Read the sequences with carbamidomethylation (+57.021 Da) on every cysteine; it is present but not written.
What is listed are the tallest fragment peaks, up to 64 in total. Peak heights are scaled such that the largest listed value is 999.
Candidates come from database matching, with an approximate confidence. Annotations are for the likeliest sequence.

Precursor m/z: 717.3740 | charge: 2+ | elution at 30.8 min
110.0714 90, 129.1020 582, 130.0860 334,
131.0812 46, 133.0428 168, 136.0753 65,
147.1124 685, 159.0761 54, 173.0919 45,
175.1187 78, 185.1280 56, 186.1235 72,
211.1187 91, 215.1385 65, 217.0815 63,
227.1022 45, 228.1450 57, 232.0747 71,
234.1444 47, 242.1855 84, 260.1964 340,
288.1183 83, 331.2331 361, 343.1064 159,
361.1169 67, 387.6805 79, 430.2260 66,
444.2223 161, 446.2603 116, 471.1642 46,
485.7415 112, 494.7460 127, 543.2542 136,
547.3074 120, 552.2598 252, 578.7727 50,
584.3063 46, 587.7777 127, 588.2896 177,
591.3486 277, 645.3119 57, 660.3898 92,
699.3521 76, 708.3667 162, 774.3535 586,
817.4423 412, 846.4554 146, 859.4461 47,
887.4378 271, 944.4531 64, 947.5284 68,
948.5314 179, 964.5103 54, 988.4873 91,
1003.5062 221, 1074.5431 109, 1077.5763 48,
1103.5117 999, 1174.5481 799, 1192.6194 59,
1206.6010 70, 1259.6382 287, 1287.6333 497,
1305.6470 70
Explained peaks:
1103.5117  b10
1174.5481  b11
147.1124  y1
774.3535  b7
129.1020  y1-H2O
1287.6333  b12
331.2331  y3
260.1964  y2
130.0860  y1-NH3
1259.6382  a12
887.4378  b8
552.2598  b10²⁺
588.2896  b5
133.0428  immonium C(cam)
708.3667  prec-H2O²⁺
444.2223  b8²⁺
846.4554  y8
543.2542  b10-H2O²⁺
587.7777  b11²⁺
494.7460  b9²⁺
547.3074  y5
446.2603  y4
485.7415  b9-H2O²⁺
660.3898  y6
988.4873  b9
211.1187  b2-NH3
242.1855  y2-H2O
288.1183  internal-TDA
387.6805  b7²⁺
1206.6010  y11
215.1385  internal-IT
217.0815  internal-TD
228.1450  b2
645.3119  b6
185.1280  internal-AL
578.7727  b11-H2O²⁺
859.4461  a8
First choice: ARCTVGEITDALK 99%
Mods: only the fixed ones
Formula: C59H104N18O21S
Matched intensity: 76%
Bonds covered: 9 of 12
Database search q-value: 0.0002
Protein match: Methylmalonyl-CoA mutase, mitochondrial (MMUT, P22033)
Measured neutral mass: 1432.733 Da
Order taken from the database: A1-R2, C3-V5

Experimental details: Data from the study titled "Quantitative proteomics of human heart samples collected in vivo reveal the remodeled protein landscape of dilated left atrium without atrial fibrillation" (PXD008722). The origin of the sample is Homo sapiens. Sample details: material: right atrium biopsy; clinical group: mitral valve regurgitation; fraction: 11. The peptides come from proteins digested with trypsin. Mass spectrometer Q Exactive, fragmentation HCD.